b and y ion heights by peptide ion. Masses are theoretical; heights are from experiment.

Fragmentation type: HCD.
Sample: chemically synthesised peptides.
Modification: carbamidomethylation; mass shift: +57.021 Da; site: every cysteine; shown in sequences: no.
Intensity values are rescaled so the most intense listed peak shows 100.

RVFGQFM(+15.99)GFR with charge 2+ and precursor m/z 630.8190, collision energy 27
175.119 / 100 = y1
256.177 / 18 = b2
403.245 / 18 = b3
470.229 / 30 = b8^2
588.325 / 23 = b5
735.394 / 15 = b6
882.429 / 36 = b7
939.451 / 27 = b8
1005.461 / 18 = y8
1086.519 / 54 = b9
1104.530 / 34 = y9

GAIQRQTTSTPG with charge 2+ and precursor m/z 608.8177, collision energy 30
129.066 / 1 = b2
173.092 / 100 = y2
242.150 / 2 = b3
274.140 / 7 = y3
378.212 / 1 = b7^2
428.735 / 1 = b8^2
522.775 / 1 = b10^2
526.310 / 2 = b5
654.368 / 3 = b6
755.416 / 5 = b7
847.427 / 1 = y8
856.464 / 8 = b8
943.496 / 7 = b9
975.485 / 1 = y9
1044.543 / 54 = b10

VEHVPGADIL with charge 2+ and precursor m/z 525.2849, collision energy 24
132.102 / 21 = y1
229.118 / 3 = b2
245.186 / 9 = y2
345.682 / 1 = b7^2
360.213 / 1 = y3
366.177 / 5 = b3
403.196 / 28 = b8^2
459.738 / 31 = b9^2
465.246 / 28 = b4
562.298 / 1 = b5
585.324 / 9 = y6
619.320 / 1 = b6
684.393 / 1 = y7
690.357 / 6 = b7
805.384 / 100 = b8
918.468 / 39 = b9
950.494 / 1 = y9